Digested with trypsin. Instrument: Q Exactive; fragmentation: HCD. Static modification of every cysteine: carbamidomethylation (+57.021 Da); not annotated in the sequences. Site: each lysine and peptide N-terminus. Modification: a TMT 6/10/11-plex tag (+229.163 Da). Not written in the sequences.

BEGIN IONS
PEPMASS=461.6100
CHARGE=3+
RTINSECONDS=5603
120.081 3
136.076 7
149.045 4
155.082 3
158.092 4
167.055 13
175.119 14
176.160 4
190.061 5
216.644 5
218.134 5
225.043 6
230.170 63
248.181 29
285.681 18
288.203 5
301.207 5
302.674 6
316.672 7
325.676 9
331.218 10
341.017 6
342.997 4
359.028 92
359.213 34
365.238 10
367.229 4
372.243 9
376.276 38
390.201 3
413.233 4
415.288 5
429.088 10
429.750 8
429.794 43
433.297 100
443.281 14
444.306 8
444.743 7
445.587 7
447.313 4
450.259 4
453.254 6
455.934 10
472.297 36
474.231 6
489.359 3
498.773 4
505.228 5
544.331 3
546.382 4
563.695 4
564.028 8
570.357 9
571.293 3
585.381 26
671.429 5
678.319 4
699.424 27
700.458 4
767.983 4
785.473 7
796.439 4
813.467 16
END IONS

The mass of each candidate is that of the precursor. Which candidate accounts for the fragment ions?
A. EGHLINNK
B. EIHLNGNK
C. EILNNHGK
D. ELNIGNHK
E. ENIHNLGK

It's C: EILNNHGK. Matched ions (b and y): 2 for A, 3 for B, 9 for C, 4 for D and 4 for E.

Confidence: confident
Ions assigned: {"230.170": "tag ion", "285.681": "y3++", "331.218": "a1", "359.213": "b1", "376.276": "y1", "415.288": "y2-H2O", "433.297": "y2", "444.306": "a2", "455.934": "precursor-NH3+++", "472.297": "b2", "570.357": "y3", "585.381": "b3", "671.429": "a4", "699.424": "b4", "785.473": "a5", "796.439": "b5-NH3", "813.467": "b5"}